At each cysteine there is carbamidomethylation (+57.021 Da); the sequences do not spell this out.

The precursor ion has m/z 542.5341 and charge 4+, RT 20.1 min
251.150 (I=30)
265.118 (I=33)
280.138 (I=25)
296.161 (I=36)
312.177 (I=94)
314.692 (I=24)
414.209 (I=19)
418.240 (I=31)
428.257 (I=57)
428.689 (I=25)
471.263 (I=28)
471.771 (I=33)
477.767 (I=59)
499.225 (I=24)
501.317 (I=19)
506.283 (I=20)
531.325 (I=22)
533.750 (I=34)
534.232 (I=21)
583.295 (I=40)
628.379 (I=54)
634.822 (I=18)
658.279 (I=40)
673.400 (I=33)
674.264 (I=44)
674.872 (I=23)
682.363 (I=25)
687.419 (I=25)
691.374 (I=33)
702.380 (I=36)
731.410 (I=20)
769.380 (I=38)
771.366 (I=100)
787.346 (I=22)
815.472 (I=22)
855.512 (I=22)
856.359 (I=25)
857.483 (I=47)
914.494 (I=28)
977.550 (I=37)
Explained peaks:
a2	265.12
y2	312.18
y5	583.30
y13^2	674.87
y6	682.36
y14^2	731.41
y9	977.55
Call: EYIDGQLDAGKPVVVGVDHR (90%)
PTMs: none | Calculated monoisotopic mass: 2166.1069 Da | Mass error: +0.2 ppm | Matched intensity: 20% | Precursor neutral mass: 2166.107 Da | Order taken from the database: E1-Q6, D8-K11, P12-V14, G16-D18, H19-R20

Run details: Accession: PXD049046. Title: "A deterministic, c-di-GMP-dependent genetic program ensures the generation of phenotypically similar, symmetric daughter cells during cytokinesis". Sample species: Myxococcus xanthus. The proteins had been digested by trypsin. Tandem mass spectra were obtained on Orbitrap Exploris 480 by means of HCD fragmentation.